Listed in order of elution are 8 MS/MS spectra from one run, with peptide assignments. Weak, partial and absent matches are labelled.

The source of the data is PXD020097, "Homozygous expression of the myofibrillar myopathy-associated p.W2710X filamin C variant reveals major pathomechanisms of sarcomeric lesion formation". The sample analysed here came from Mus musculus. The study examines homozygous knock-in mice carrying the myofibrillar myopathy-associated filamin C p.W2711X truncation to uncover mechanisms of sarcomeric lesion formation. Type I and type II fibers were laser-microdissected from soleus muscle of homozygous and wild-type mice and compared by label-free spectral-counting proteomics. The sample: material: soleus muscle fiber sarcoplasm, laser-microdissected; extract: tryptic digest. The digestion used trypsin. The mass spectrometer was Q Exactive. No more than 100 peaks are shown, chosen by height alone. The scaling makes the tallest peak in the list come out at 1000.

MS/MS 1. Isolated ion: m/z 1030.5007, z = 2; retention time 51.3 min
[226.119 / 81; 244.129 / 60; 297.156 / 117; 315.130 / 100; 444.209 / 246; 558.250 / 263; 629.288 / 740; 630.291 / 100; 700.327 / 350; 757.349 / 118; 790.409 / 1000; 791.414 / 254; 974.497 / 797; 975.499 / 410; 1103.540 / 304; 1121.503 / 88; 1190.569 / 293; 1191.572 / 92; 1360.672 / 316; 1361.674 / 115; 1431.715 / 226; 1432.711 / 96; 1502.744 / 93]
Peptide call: (+57.02)-VSAENAAGLSEPSPPSAYQK
Confidence: 75%
Other possibilities: none in contention
What each peak is: 790.41: y(7) | 974.50: y(9) | 1103.54: y(10) | 1190.57: y(11) | 1360.67: y(13) | 1431.72: y(14) | 1502.74: y(15) | 244.13: b(2) | 444.21: b(4) | 558.25: b(5) | 629.29: b(6) | 700.33: b(7) | 757.35: b(8) | 226.12: b(2)-H2O | 297.16: b(3)-H2O | 315.13: AEN internal | 630.29: b(6) isotope | 791.41: y(7) isotope | 975.50: y(9) isotope | 1191.57: y(11) isotope | 1361.67: y(13) isotope | 1432.71: y(14) isotope

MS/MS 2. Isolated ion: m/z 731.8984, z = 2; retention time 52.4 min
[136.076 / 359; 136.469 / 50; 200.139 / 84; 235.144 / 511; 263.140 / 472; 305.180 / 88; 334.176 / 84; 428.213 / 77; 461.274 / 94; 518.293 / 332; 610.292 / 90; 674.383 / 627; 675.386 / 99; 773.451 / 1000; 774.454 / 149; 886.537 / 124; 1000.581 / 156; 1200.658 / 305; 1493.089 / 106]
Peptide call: VYAENIVGVGK(+27.99)ASK
Confidence: 90%
Other possibilities: none in contention
Precursor error: -0.3 ppm; Backbone bonds with an ion: 9 of 13; Taxon: Mus musculus
What each peak is: 305.18: y(3) | 461.27: y(4) | 518.29: y(5) | 674.38: y(7) | 773.45: y(8) | 886.54: y(9) | 1000.58: y(10) | 1200.66: y(12) | 263.14: b(2) | 334.18: b(3) | 235.14: a(2) | 428.21: AENI internal | 136.08: imm Y | 675.39: y(7) isotope | 774.45: y(8) isotope

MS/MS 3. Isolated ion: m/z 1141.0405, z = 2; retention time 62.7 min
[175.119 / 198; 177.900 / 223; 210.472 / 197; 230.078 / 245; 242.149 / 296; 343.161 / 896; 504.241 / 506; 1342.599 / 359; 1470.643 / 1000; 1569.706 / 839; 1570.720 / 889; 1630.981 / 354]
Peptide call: NDLQLQVQAEQDNLAD(-18.01)AEER
Confidence: 15%
Other possibilities: NDLQLQVQAEQD(-18.01)NLADAEER (confidence 15%); NDLQLQVQAE(-18.01)QDNLADAEER (confidence 5%)
What each peak is for the first candidate: 175.12: y(1) | 504.24: y(4) | 1342.60: y(12) | 1470.64: y(13) | 1569.71: y(14) | 230.08: b(2) | 343.16: b(3) | 242.15: LQ internal | 1570.72: y(14) isotope

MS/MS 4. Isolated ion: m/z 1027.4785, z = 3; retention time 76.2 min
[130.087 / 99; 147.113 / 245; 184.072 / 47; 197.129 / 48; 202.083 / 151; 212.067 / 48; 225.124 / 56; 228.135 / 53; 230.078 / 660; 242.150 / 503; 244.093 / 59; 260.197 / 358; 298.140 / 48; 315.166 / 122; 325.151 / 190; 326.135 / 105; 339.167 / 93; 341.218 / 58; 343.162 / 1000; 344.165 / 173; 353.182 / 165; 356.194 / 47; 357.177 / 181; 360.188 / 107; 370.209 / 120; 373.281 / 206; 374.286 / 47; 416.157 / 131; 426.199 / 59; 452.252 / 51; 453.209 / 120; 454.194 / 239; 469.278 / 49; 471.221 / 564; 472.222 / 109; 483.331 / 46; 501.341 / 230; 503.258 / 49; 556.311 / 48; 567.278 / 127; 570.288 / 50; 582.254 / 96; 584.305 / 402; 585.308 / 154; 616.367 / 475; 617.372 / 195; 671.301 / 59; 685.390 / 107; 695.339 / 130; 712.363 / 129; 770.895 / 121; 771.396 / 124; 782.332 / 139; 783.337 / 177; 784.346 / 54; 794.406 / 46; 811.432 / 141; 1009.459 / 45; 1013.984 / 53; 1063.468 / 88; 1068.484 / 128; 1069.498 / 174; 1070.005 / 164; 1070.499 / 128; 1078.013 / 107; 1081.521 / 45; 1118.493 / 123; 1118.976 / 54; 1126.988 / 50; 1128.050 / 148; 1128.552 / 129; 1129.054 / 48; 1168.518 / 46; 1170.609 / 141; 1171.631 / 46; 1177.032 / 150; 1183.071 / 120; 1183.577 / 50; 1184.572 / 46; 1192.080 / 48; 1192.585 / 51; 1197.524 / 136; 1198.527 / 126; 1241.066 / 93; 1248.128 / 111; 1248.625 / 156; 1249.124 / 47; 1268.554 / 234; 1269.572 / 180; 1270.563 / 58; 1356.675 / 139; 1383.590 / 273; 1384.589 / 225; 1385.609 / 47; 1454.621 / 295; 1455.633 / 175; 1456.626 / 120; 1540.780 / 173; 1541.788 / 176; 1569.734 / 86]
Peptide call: NDLQLQVQSETEN(+0.98)LM(+15.99)DAEERC(+57.02)EGLIK isolated at M+1
Confidence: 75%
Other possibilities: NDLQLQVQ(+0.98)SETENLM(+15.99)DAEERC(+57.02)EGLIK isolated at M+1 (confidence 15%)
Taxon: Mus musculus
What each peak is for the first candidate: 147.11: y(1) | 260.20: y(2) | 373.28: y(3) | 360.19: y(6) 2+ | 230.08: b(2) | 343.16: b(3) | 471.22: b(4) | 584.31: b(5) | 712.36: b(6) | 811.43: b(7) | 130.09: y(1)-NH3 | 212.07: b(2)-H2O | 325.15: b(3)-H2O | 326.14: b(3)-NH3 | 453.21: b(4)-H2O | 454.19: b(4)-NH3 | 695.34: b(6)-NH3 | 794.41: b(7)-NH3 | 202.08: a(2) | 315.17: a(3) | 556.31: a(5) | 228.14: QV internal | 242.15: LQ internal | 341.22: LQV internal | 356.19: QVQ internal | 357.18: DLQ internal | 370.21: QLQ internal | 469.28: QLQV internal | 344.17: b(3) isotope | 374.29: y(3) isotope | 472.22: b(4) isotope | 585.31: b(5) isotope

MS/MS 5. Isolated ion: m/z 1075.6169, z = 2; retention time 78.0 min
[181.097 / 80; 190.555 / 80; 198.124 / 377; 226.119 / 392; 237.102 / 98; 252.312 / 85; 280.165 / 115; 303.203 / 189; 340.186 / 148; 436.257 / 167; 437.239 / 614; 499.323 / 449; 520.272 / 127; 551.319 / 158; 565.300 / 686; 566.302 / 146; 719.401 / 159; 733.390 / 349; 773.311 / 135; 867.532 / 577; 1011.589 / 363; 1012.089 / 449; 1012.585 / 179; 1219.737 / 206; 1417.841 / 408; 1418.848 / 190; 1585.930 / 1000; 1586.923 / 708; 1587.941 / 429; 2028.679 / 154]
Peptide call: (+57.02)-APPIEPAPTPIAAPVTAPVVGK
Confidence: 40%
Other possibilities: none in contention
What each peak is: 303.20: y(3) | 499.32: y(5) | 867.53: y(9) | 1219.74: y(13) | 1417.84: y(15) | 1585.93: y(17) | 1011.59: y(21) 2+ | 226.12: b(2) | 436.26: b(4) | 565.30: b(5) | 733.39: b(7) | 198.12: a(2) | 340.19: PIE internal | 437.24: PPIE internal | 551.32: PTPIAA internal | 566.30: b(5) isotope | 1012.09: y(21) 2+ isotope | 1012.59: y(21) 2+ 2nd isotope | 1418.85: y(15) isotope | 1586.92: y(17) isotope

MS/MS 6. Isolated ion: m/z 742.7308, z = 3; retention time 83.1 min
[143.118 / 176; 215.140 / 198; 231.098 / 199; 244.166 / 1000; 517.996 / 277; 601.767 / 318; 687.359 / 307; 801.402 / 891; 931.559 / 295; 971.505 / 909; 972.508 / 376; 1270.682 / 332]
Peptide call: (+57.02)-RPFTQNLGLEELGIELDPK
Confidence: 35%
Other possibilities: none in contention
What each peak is: 244.17: y(2) | 687.36: b(5) | 801.40: b(6) | 971.51: b(8) | 972.51: b(8) isotope

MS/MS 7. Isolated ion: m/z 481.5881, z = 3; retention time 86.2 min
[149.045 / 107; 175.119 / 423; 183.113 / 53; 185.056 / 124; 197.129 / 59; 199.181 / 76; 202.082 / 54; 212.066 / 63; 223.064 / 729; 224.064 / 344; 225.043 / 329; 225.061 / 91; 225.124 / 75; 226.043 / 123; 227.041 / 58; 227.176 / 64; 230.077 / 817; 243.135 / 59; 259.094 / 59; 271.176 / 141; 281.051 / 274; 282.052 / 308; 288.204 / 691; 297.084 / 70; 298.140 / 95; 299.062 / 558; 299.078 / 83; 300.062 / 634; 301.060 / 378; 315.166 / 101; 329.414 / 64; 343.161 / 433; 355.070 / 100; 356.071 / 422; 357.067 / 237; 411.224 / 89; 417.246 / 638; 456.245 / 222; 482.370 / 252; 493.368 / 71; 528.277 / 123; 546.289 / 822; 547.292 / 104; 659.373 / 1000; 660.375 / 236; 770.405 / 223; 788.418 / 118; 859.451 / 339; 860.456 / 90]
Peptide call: N(+0.98)NLLQAELEELR
Confidence: 60%
Other possibilities: NN(+0.98)LLQAELEELR (confidence 35%)
What each peak is for the first candidate: 175.12: y(1) | 288.20: y(2) | 417.25: y(3) | 546.29: y(4) | 659.37: y(5) | 788.42: y(6) | 859.45: y(7) | 230.08: b(2) | 343.16: b(3) | 456.25: b(4) | 271.18: y(2)-NH3 | 528.28: y(4)-H2O | 770.41: y(6)-H2O | 212.07: b(2)-H2O | 202.08: a(2) | 315.17: a(3) | 199.18: LL-CO internal | 225.12: EL-H2O internal | 227.18: LL internal | 243.14: EL internal | 259.09: EE internal | 547.29: y(4) isotope | 660.38: y(5) isotope | 860.46: y(7) isotope

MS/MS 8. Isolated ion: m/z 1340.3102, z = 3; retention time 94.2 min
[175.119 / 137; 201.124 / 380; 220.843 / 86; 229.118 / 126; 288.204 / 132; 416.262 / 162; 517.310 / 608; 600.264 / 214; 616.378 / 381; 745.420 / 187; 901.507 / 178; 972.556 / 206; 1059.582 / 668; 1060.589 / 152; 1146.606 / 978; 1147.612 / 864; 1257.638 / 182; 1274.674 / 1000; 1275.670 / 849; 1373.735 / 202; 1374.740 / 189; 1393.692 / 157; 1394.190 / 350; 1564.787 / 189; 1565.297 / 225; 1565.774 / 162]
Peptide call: DIENQYETQITQIEHEVSSSGQEVQSSAK(+27.99)EVTQLR
Confidence: 40%
Other possibilities: none in contention
What each peak is: 175.12: y(1) | 288.20: y(2) | 416.26: y(3) | 517.31: y(4) | 616.38: y(5) | 745.42: y(6) | 901.51: y(7) | 972.56: y(8) | 1059.58: y(9) | 1146.61: y(10) | 1274.67: y(11) | 1373.74: y(12) | 229.12: b(2) | 600.26: b(5) | 1257.64: y(11)-NH3 | 201.12: a(2) | 1060.59: y(9) isotope | 1147.61: y(10) isotope | 1275.67: y(11) isotope | 1374.74: y(12) isotope